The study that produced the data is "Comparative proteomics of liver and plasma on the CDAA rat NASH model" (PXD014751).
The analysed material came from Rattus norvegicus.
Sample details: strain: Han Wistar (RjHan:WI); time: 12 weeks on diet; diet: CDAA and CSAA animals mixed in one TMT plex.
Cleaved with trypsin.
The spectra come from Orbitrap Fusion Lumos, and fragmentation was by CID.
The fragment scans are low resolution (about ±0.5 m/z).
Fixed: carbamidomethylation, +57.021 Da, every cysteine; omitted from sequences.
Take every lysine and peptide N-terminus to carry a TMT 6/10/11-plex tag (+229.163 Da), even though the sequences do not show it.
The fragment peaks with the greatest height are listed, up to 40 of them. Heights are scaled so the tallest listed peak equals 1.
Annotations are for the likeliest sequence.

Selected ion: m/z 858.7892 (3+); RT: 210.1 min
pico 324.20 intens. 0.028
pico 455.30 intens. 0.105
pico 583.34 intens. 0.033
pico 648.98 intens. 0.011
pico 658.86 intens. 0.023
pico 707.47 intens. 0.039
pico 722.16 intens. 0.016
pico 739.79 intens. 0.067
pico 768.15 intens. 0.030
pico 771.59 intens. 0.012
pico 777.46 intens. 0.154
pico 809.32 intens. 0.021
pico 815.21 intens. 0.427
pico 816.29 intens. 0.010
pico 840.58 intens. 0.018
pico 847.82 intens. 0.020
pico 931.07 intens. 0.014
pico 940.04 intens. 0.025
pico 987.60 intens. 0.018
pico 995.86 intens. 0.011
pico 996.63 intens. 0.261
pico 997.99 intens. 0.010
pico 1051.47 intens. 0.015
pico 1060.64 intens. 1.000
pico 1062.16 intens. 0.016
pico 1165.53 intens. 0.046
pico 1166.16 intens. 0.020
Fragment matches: 455.30 = y4 | 583.34 = y5 | 847.82 = b14++ | 940.04 = b16++ | 996.63 = b17++ | 1060.64 = b18++ | 1165.53 = b20++
Best hit: QSPVDIDTGTAQHDPSLQPLLI
Confidence: 0.90
Not ruled out: none
PTMs: only the fixed ones
Bonds covered: 5 of 21
Protein match: Carbonic anhydrase 2 (Ca2, P27139)
Organism: Rattus norvegicus
Residues the ladder does not order: Q1-D14, P15-S16, P19-L20